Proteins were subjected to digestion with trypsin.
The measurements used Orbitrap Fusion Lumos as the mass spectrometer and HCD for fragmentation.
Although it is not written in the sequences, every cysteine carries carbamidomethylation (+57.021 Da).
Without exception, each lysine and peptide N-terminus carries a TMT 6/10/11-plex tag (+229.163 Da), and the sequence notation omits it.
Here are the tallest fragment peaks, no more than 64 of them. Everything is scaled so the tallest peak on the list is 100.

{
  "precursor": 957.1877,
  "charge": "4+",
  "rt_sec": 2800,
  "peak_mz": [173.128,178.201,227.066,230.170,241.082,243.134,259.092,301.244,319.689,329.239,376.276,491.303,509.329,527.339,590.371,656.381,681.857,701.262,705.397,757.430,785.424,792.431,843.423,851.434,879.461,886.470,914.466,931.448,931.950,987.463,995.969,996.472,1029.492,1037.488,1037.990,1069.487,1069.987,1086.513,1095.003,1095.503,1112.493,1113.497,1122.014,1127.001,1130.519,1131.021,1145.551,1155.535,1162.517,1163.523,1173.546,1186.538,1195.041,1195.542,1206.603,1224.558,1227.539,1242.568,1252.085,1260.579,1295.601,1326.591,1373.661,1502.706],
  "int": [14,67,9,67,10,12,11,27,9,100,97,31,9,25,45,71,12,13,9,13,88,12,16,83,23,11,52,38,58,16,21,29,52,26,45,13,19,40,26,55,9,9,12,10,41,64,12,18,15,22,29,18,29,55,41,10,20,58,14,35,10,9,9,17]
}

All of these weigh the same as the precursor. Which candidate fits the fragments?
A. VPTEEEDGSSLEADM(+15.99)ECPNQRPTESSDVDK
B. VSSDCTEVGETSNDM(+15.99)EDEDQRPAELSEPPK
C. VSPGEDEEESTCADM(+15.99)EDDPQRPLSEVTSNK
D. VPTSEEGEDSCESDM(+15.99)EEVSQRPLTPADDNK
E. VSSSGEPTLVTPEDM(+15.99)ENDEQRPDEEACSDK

VPTEEEDGSSLEADM(+15.99)ECPNQRPTESSDVDK, listed as A. A count of matched b and y ions gives 25 for A, 2 for B, 2 for C, 5 for D and 3 for E.

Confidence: 99%
Assigned peaks: whole tag = 230.170; internal EE-H2O = 241.082; internal LE = 243.134; internal EE = 259.092; a1+ = 301.244; b1+ = 329.239; y1+ = 376.276; y2+ = 491.303; b3-H2O+ = 509.329; b3+ = 527.339; y3+ = 590.371; b4+ = 656.381; y10++ = 681.857; internal PTEEED = 701.262; y4+ = 705.397; a5+ = 757.430; b5+ = 785.424; y5+ = 792.431; y13++ = 851.434; y6+ = 879.461; a6+ = 886.470; b6+ = 914.466; y14++ = 931.448; y14++ 13C = 931.950; y15-NH3++ = 987.463; y15++ = 995.969; y15++ 13C = 996.472; b7+ = 1029.492; y16-CH4SO++ = 1037.488; y16-CH4SO++ 13C = 1037.990; y16++ = 1069.487; y16++ 13C = 1069.987; b8+ = 1086.513; y17-CH4SO++ = 1095.003; y17-CH4SO++ 13C = 1095.503; y17++ = 1127.001; y18-CH4SO++ = 1130.519; y18-CH4SO++ 13C = 1131.021; a9+ = 1145.551; b9-H2O+ = 1155.535; y18++ = 1162.517; b9+ = 1173.546; y9+ = 1206.603; b10-H2O+ = 1242.568; b10+ = 1260.579; b11+ = 1373.661; b12+ = 1502.706